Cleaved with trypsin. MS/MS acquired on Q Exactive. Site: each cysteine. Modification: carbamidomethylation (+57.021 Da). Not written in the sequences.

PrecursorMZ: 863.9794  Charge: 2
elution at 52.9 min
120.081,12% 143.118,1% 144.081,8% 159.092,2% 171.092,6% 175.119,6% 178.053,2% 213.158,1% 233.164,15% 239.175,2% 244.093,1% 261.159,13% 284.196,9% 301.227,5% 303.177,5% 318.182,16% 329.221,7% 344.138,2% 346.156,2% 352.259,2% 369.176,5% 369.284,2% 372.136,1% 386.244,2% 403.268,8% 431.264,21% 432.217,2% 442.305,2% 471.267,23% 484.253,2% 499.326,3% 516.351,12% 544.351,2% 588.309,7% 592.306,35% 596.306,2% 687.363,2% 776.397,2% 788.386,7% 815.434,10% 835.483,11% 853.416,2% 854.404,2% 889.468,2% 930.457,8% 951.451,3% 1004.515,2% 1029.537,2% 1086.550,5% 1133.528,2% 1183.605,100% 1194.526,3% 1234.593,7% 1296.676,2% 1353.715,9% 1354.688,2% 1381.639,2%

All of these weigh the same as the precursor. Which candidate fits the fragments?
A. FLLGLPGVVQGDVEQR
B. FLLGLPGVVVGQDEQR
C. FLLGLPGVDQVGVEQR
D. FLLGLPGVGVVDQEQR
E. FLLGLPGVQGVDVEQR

Select C (FLLGLPGVDQVGVEQR).

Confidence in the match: 0.99
Marked peaks:
- 175.12: y1+
- 303.18: y2+
- 432.22: y3+
- 588.31: y5+
- 815.43: y7+
- 930.46: y8+
- 1029.54: y9+
- 1086.55: y10+
- 1183.61: y11+
- 592.31: y11++
- 1296.68: y12+
- 1353.72: y13+
- 261.16: b2+
- 431.26: b4+
- 544.35: b5+
- 233.16: a2+
- 403.27: a4+
- 516.35: a5+
- 244.09: internal DQ
- 284.20: internal LLG
- 369.18: internal PGVD
- 596.31: internal PGVDQV
- 120.08: Imm-F